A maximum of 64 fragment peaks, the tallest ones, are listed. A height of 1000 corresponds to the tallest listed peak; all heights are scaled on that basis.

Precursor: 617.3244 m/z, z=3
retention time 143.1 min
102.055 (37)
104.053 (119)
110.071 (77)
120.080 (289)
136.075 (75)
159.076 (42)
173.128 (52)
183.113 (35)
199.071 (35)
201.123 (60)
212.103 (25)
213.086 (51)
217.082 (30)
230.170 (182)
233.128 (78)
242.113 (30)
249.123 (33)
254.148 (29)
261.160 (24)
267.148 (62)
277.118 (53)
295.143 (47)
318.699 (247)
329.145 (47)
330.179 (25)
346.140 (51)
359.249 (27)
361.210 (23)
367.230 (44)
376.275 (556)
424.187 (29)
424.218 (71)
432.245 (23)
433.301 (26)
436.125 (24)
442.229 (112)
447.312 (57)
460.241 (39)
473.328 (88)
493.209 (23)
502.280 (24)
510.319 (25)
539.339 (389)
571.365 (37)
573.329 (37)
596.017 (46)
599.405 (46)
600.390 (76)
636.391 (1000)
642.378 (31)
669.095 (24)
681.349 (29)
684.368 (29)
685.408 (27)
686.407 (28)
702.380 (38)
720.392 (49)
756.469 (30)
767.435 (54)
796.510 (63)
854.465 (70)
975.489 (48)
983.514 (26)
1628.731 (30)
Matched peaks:
ion	m/z
y3	636.391
y1	376.275
y2	539.339
imm F	120.080
y3^2	318.699
cleaved tag	230.170
imm M	104.053
b5-H2O	442.229
imm Y	136.075
y5	854.465
internal FF-CO	267.148
b2	201.123
y4	767.435
internal FE	277.118
a2	173.128
b7	720.392
internal FF	295.143
internal SA	159.076
b5	460.241
b7-H2O	702.380
b6	573.329
imm E	102.055
internal ES-H2O	199.071
b2-H2O	183.113
internal FE-CO	249.123
internal ES	217.082
internal FFE	424.187
b3-H2O	254.148
y1-NH3	359.249
y6	983.514
internal IF	261.160
a5	432.245
Match: ISATSIFFESMPYK(tmt), 99%
PTMs: a TMT 6/10/11-plex tag on K14 | Theoretical neutral mass: 1848.9535 Da | Explained intensity: 75% | Bonds covered: 10 of 13 | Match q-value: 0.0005 | Order not fixed by the main ion series: I1-S2, A3-S5

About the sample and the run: The sample was prepared from Felis catus. The proteins had been digested by trypsin. Note that the instrument was Orbitrap Fusion Lumos.